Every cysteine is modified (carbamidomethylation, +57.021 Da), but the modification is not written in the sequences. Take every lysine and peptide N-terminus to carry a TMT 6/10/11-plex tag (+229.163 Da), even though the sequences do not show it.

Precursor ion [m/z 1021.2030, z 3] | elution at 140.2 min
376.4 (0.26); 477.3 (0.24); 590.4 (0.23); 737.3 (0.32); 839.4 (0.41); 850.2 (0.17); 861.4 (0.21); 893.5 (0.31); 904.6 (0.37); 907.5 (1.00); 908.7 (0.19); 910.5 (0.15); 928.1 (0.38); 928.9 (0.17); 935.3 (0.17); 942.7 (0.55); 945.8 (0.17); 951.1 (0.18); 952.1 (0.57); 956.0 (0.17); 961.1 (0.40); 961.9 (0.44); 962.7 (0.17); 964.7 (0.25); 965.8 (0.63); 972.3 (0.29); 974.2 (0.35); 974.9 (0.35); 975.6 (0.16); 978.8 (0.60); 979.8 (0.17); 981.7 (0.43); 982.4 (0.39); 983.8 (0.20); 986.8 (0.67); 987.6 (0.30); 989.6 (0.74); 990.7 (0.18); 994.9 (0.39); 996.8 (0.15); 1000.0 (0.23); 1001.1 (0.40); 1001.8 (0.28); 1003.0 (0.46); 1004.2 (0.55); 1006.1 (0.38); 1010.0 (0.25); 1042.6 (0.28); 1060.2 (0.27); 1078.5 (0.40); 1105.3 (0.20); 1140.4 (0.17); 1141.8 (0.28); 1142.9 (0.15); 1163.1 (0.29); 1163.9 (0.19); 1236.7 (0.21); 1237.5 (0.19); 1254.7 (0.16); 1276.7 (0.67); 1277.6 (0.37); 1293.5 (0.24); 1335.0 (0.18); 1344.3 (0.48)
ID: TVDGMQQEGTPYTGILYAGIM(+15.99)LTK (prob. 99%)
Backbone bonds with an ion: 11 of 23 | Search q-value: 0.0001 | Protein: Trifunctional purine biosynthetic protein adenosine-3 (GART, P22102) | Residues: 258-281 | Taxon: Homo sapiens | Observed mass: 3060.587 Da
Ions assigned:
- y6, 907.5
- b7, 989.6
- b10, 1276.7
- y7, 978.8
- b16-H2O^2, 952.1
- b18^2, 1078.5
- b16^2, 961.1
- b15^2, 904.6
- b10 isotope, 1277.6
- y4, 737.3
- y14^2, 893.5
- b20^2, 1163.1
- b17^2, 1042.6
- y8, 1141.8
- y1, 376.4
- b22^2, 1293.5
- y2, 477.3
- y3, 590.4
- b21^2 or y9-H2O, 1236.7
- b6, 861.4
- y6 isotope, 908.7
- b7 isotope, 990.7
- y15-H2O^2, 935.3
- y7 isotope, 979.8
- y9, 1254.7
- y8 isotope, 1142.9

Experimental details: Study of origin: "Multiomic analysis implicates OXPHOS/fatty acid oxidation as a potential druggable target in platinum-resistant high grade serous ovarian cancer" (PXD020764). The sample comes from Homo sapiens. Sample details: material: cells; health: high grade serous ovarian cancer; extract: acetyl-lysine peptide enrichment (acetylome); multiplexed conditions: cell line pairs (platinum-sensitive and resistant), carboplatin 8 h, 24 h or vehicle, plus bridge channel. Protease: trypsin. Setup: Orbitrap Fusion, CID. The fragment scans are low resolution (about ±0.5 m/z).